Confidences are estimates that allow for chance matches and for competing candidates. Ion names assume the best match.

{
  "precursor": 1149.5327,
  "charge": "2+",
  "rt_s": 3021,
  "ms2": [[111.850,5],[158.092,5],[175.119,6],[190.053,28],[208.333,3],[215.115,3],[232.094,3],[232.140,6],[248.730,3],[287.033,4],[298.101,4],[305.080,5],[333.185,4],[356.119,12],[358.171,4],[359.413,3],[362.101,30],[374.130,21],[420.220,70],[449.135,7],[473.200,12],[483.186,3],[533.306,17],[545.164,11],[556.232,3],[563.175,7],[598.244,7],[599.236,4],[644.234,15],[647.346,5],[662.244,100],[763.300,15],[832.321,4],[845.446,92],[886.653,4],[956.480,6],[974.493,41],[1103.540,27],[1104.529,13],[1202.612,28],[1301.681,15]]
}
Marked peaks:
  175.119 y1
  232.140 y2
  333.185 y3
  420.220 y4
  533.306 y5
  647.346 y6
  845.446 y8
  974.493 y9
  1103.540 y10
  1202.612 y11
  1301.681 y12
  190.053 b1
  305.080 b2
  362.101 b3
  449.135 b4
  563.175 b5
  662.244 b6
  763.300 b7
  158.092 y1-NH3
  215.115 y2-NH3
  956.480 y9-H2O
  298.101 b3-CH4SO
  545.164 b5-H2O
  598.244 b6-CH4SO
  644.234 b6-H2O
  832.321 b8-H2O
  358.171 int(GSNV)
  374.130 int(DGSN)
Suggested sequence: (+42.01)-M(+15.99)DGSNVTSFVVEEPTNISTGR (prob. 99%)
Modifications: acetylation on the N-terminus and oxidation on M1
Molecular formula: C95H152N26O38S
Calculated mass: 2297.0482 Da
Precursor mass error: +1.2 ppm
Cleavages seen: 18 of 20

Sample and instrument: Organism(s): Homo sapiens. The protease here was trypsin. Fragmentation was carried out by HCD.